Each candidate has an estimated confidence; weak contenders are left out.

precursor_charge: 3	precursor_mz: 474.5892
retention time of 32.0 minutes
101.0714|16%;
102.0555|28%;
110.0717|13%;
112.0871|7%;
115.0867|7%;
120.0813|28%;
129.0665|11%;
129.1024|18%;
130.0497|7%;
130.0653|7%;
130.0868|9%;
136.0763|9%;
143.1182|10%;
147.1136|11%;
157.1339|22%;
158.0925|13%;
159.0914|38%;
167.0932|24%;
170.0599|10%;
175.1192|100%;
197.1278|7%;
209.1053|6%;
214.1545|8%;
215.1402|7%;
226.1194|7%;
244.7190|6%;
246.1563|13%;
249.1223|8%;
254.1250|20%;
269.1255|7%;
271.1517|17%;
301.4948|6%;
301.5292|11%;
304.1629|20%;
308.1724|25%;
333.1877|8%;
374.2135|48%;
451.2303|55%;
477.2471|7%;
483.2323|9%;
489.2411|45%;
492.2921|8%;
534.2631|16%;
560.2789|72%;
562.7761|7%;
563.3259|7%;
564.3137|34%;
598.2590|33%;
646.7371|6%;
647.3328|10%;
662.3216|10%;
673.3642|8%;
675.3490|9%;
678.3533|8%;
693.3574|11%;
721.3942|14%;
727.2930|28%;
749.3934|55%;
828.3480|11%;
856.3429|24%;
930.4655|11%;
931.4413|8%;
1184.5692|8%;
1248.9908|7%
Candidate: (cam)-ALLHAGEIADQAR
Reliability: leaning, 80%
Other contenders: ALLH(cam)AGEIADQAR (doubtful, 5%)
Positional isomers that this scan does not fully resolve.
Protein match: Dihydrolipoyl dehydrogenase (lpdA, A0ABY6I409) | Position in protein: 56-68 | Organism: Streptomyces peucetius
Assigned peaks (top candidate):
101.0714|16% a1;
102.0555|28% Imm-E;
110.0717|13% Imm-H;
112.0871|7% Imm-R-NH3;
115.0867|7% unassigned;
120.0813|28% unassigned;
129.0665|11% b1;
129.1024|18% unassigned;
130.0497|7% unassigned;
130.0653|7% unassigned;
130.0868|9% unassigned;
136.0763|9% unassigned;
143.1182|10% unassigned;
147.1136|11% unassigned;
157.1339|22% unassigned;
158.0925|13% y1-NH3;
159.0914|38% unassigned;
167.0932|24% unassigned;
170.0599|10% unassigned;
175.1192|100% y1;
197.1278|7% unassigned;
209.1053|6% unassigned;
214.1545|8% a2;
215.1402|7% unassigned;
226.1194|7% unassigned;
244.7190|6% unassigned;
246.1563|13% y2;
249.1223|8% unassigned;
254.1250|20% unassigned;
269.1255|7% unassigned;
271.1517|17% unassigned;
301.4948|6% unassigned;
301.5292|11% unassigned;
304.1629|20% unassigned;
308.1724|25% unassigned;
333.1877|8% unassigned;
374.2135|48% y3;
451.2303|55% unassigned;
477.2471|7% unassigned;
483.2323|9% unassigned;
489.2411|45% y4;
492.2921|8% b4;
534.2631|16% y10^2+;
560.2789|72% y5;
562.7761|7% unassigned;
563.3259|7% b5;
564.3137|34% unassigned;
598.2590|33% unassigned;
646.7371|6% unassigned;
647.3328|10% unassigned;
662.3216|10% unassigned;
673.3642|8% y6;
675.3490|9% unassigned;
678.3533|8% unassigned;
693.3574|11% unassigned;
721.3942|14% a7;
727.2930|28% unassigned;
749.3934|55% b7;
828.3480|11% unassigned;
856.3429|24% unassigned;
930.4655|11% y9;
931.4413|8% unassigned;
1184.5692|8% unassigned;
1248.9908|7% unassigned

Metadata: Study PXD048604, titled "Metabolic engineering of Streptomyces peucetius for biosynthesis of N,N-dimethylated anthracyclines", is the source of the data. The sample derives from Streptomyces peucetius subsp. caesius. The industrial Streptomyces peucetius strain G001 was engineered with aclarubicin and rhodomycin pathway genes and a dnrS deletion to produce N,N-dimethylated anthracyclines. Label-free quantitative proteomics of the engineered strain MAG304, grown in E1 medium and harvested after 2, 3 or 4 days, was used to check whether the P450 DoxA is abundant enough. The digestion used trypsin. Instrument and fragmentation method: Q Exactive HF, HCD.